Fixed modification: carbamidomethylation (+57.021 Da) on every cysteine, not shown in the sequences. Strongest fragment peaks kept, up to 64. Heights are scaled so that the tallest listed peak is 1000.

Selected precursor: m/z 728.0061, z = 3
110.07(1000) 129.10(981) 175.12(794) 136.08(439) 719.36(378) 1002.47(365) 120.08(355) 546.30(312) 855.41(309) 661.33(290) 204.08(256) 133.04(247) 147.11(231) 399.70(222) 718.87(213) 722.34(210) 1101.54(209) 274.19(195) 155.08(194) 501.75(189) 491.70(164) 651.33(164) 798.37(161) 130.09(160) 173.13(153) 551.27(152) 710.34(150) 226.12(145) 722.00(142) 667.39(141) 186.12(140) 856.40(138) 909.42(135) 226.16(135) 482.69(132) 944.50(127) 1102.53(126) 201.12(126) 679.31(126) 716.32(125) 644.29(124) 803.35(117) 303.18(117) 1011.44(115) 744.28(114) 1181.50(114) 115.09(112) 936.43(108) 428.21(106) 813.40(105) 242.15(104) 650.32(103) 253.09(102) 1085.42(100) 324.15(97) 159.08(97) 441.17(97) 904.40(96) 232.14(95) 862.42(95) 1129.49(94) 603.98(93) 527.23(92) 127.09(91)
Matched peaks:
110.07	immonium H
120.08	immonium F
133.04	a1
173.13	internal-TV-CO
175.12	y1
186.12	internal-GK
201.12	internal-TV
232.14	y2
253.09	internal-HD
324.15	internal-WH
399.70	y7++
428.21	y8++
441.17	b7++
482.69	b8-H2O++
491.70	b8++
501.75	y9++
546.30	y5
551.27	y10++
603.98	y16+++
644.29	y6-NH3
651.33	y12++
661.33	y6
722.00	prec-H2O+++
722.34	prec-NH3+++
744.28	b6
798.37	y7
855.41	y8
1002.47	y9
1101.54	y10
Assignment: CN[-17.0265]DGKWHTVVFGHDGEKGR, probability 0.70
Measured neutral mass: 2180.996 Da

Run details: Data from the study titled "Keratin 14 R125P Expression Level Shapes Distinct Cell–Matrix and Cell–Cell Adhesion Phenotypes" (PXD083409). Species sampled: Homo sapiens. Sample details: material: integrin adhesion complexes from keratinocytes; time: 72 h culture; extract: DTBP-crosslinked integrin adhesion complex isolation, in-gel trypsin digestion. Cleaved with trypsin. The data come from Q Exactive HF.